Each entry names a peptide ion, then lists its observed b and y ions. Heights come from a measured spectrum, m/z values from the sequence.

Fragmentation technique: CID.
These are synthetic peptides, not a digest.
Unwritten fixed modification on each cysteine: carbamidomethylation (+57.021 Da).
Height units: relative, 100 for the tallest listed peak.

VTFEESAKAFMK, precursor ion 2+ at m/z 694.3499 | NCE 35
(278.153 7) (y2)
(348.192 2) (b3)
(391.715 2) (y7²⁺)
(425.222 10) (y3)
(456.236 8) (y8²⁺)
(477.234 7) (b4)
(482.243 4) (b9²⁺)
(496.259 19) (y4)
(520.758 13) (y9²⁺)
(555.777 4) (b10²⁺)
(594.292 100) (y10²⁺)
(606.277 8) (b5)
(621.297 11) (b11²⁺)
(624.354 12) (y5)
(644.816 55) (y11²⁺)
(764.346 6) (b7)
(782.423 33) (y7)
(892.441 3) (b8)
(911.466 32) (y8)
(963.478 7) (b9)
(1040.508 26) (y9)
(1110.547 11) (b10)
(1187.577 19) (y10)
(1241.587 17) (b11)
(1288.624 2) (y11)

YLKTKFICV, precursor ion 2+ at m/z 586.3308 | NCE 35
(277.155 22) (b2)
(278.117 40) (y2)
(384.210 9) (y6²⁺)
(391.201 6) (y3)
(405.250 8) (b3)
(447.776 2) (b7²⁺)
(448.257 90) (y7²⁺)
(504.799 28) (y8²⁺)
(506.297 14) (b4)
(527.791 63) (b8²⁺)
(538.269 9) (y4)
(634.392 9) (b5)
(666.364 17) (y5)
(767.412 70) (y6)
(781.461 11) (b6)
(894.545 55) (b7)
(895.507 100) (y7)
(1008.591 4) (y8)
(1054.575 2) (b8)

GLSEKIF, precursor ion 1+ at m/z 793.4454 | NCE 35
(258.145 2) (b3)
(387.187 8) (b4)
(407.265 3) (y3)
(515.282 19) (b5)
(536.308 2) (y4)
(623.340 3) (y5)
(628.366 100) (b6)

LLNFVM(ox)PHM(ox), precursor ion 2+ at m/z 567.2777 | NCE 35
(166.053 17) (y1)
(227.175 25) (b2)
(303.112 13) (y2)
(323.638 4) (y5²⁺)
(341.218 25) (b3)
(400.165 76) (y3)
(454.194 81) (y7²⁺)
(484.755 23) (b8²⁺)
(488.287 36) (b4)
(510.736 25) (y8²⁺)
(547.200 74) (y4)
(587.355 31) (b5)
(646.269 97) (y5)
(734.391 40) (b6)
(793.337 42) (y6)
(831.443 1) (b7)
(907.380 100) (y7)
(968.502 40) (b8)
(1020.464 1) (y8)

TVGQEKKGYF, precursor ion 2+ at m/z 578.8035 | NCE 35
(201.123 9) (b2)
(258.145 2) (b3)
(329.150 3) (y2)
(386.203 2) (b4)
(414.732 1) (b8²⁺)
(450.235 2) (y7²⁺)
(478.745 100) (y8²⁺)
(496.264 13) (b9²⁺)
(514.266 6) (y4)
(515.246 6) (b5)
(528.280 10) (y9²⁺)
(642.361 12) (y5)
(643.341 4) (b6)
(771.436 16) (b7)
(828.457 4) (b8)
(899.462 1) (y7)
(956.484 32) (y8)
(991.521 2) (b9)

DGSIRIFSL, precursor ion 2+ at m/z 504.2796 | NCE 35
(173.056 9) (b2)
(219.134 61) (y2)
(260.088 11) (b3)
(366.202 18) (y3)
(373.172 8) (b4)
(395.216 5) (b7²⁺)
(418.255 12) (y7²⁺)
(438.732 57) (b8²⁺)
(479.286 12) (y4)
(529.273 20) (b5)
(635.388 41) (y5)
(642.357 32) (b6)
(748.472 19) (y6)
(789.425 100) (b7)
(835.504 5) (y7)
(876.457 36) (b8)

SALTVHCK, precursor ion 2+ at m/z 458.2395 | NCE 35
(147.113 3) (y1)
(159.076 11) (b2)
(272.160 16) (b3)
(307.143 41) (y2)
(322.663 4) (y5²⁺)
(373.208 16) (b4)
(379.205 100) (y6²⁺)
(385.187 1) (b7²⁺)
(414.723 12) (y7²⁺)
(444.202 51) (y3)
(472.277 3) (b5)
(543.271 36) (y4)
(609.336 27) (b6)
(644.318 91) (y5)
(757.403 35) (y6)
(769.366 7) (b7)

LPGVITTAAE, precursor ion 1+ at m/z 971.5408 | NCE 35
(367.234 32) (b4)
(480.318 37) (b5)
(492.230 5) (y5)
(581.366 16) (b6)
(605.314 14) (y6)
(682.413 21) (b7)
(704.383 1) (y7)
(753.451 99) (b8)
(761.404 9) (y8)
(824.488 100) (b9)
(858.457 20) (y9)

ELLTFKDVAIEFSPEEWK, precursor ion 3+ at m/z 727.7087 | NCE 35
(243.134 11) (b2)
(296.142 1) (y4²⁺)
(333.192 14) (y2)
(344.669 9) (y5²⁺)
(356.218 9) (b3)
(388.185 6) (y6²⁺)
(457.266 6) (b4)
(461.719 15) (y7²⁺)
(462.235 6) (y3)
(473.766 17) (b8²⁺)
(509.284 7) (b9²⁺)
(526.240 14) (y8²⁺)
(565.826 33) (b10²⁺)
(582.782 17) (y9²⁺)
(591.277 6) (y4)
(604.334 17) (b5)
(618.301 15) (y10²⁺)
(630.348 81) (b11²⁺)
(667.835 9) (y11²⁺)
(688.330 93) (y5)
(703.882 90) (b12²⁺)
(747.398 37) (b13²⁺)
(775.362 100) (y6)
(789.396 9) (y13²⁺)
(795.924 4) (b14²⁺)
(847.456 6) (b7)
(860.446 5) (b15²⁺)
(862.930 11) (y14²⁺)
(913.454 21) (y15²⁺)
(922.430 88) (y7)
(924.967 32) (b16²⁺)
(946.524 7) (b8)
(969.996 19) (y16²⁺)
(1017.562 38) (b9)
(1026.538 6) (y17²⁺)
(1051.473 42) (y8)
(1130.646 21) (b10)
(1164.557 9) (y9)
(1235.594 4) (y10)
(1259.688 10) (b11)
(1406.757 2) (b12)